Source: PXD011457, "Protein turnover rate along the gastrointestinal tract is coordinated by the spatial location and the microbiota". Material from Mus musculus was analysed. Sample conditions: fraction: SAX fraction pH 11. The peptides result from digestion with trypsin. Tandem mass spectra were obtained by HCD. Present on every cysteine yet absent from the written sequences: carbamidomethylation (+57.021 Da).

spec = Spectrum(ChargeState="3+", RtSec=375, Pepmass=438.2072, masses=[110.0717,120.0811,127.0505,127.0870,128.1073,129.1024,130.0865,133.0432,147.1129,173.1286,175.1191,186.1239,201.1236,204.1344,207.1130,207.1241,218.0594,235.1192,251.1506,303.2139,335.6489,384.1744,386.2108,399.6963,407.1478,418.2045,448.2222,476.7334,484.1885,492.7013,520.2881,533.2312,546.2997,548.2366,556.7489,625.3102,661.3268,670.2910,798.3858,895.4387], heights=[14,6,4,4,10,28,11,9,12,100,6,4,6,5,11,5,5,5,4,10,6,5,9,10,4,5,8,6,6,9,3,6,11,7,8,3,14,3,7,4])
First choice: no reliable match
Neutral mass: 1311.600 Da